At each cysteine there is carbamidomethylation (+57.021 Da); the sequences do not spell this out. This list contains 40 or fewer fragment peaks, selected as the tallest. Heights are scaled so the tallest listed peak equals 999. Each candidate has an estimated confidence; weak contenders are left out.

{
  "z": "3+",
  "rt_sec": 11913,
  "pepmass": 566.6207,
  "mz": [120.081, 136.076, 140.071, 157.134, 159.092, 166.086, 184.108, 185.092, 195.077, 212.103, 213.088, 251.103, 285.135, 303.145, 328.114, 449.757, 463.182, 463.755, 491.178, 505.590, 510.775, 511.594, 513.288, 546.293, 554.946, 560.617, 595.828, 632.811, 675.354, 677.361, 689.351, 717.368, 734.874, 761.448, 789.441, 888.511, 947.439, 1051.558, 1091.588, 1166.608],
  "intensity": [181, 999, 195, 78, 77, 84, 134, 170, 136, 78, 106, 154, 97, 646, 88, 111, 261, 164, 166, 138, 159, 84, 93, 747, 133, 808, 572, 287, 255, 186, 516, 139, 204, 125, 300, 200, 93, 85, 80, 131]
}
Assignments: imm F (120.081), imm Y (136.076), y1 (166.086), b2-H2O (212.103), b2-NH3 (213.088), y2-H2O (285.135), y2 (303.145), b3-NH3 (328.114), b4-NH3 (491.178), y8 2+ (510.775), y9 2+ (546.293), p-H2O 3+ (560.617), y10 2+ (595.828), b11-H2O 2+ (632.811), y11 2+ (677.361), b12-H2O 2+ (689.351), y6 (717.368), y12 2+ (734.874), y9 (1091.588)
Candidate sequences:
#1 QTDYVAFRPFGIHF	very strong
Theoretical neutral mass: 1696.8362 Da; Mass error: +2.4 ppm; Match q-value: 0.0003; Neutral mass: 1696.840 Da; Order taken from the database: Q1-T2, F7-R8, P9-I12

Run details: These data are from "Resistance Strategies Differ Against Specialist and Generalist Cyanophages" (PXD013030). The proteins underwent trypsin digestion. Note that the data were acquired on Q Exactive with HCD fragmentation.